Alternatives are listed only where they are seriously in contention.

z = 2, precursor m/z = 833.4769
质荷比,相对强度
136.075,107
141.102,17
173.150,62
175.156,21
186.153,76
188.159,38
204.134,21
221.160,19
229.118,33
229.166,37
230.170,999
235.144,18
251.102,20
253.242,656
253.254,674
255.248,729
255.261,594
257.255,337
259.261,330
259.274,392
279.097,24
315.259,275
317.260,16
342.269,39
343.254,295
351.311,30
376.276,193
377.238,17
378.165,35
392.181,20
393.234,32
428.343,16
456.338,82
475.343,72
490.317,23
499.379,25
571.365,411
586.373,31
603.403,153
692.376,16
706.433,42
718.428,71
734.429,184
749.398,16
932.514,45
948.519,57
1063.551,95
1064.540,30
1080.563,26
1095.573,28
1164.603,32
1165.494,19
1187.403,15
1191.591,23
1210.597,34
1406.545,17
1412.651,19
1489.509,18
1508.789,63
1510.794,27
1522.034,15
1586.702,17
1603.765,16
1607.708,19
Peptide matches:
1. [TMT6plex]-IIDYVDDQVK[TMT6plex] 0.99
PTMs: a TMT 6/10/11-plex tag on the N-terminus and a TMT 6/10/11-plex tag on K10
Chemical formula: C70[13C]8H126N14[15N]2O23
Monoisotopic mass: 1664.9391 Da
Precursor mass error: +0.1 ppm
Cleavages seen: 8 of 9
Observed mass: 1664.939 Da
Fragment annotation: immonium Y at 136.075, cleaved tag at 230.170, a1 at 315.259, b1 at 343.254, y1 at 376.276, internal DYV at 378.165, internal IDY at 392.181, a2 at 428.343, b2 at 456.338, y2 at 475.343, b3 at 571.365, y3-NH3 at 586.373, y3 at 603.403, a4 at 706.433, y4 at 718.428, b4 at 734.429, y6 at 932.514, b6 at 948.519, b7 at 1063.551, y7 at 1095.573

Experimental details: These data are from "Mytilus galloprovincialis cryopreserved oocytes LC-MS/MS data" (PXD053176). Origin (species): Mytilus galloprovincialis. Digest: trypsin. Spectrometer: LTQ Orbitrap Elite.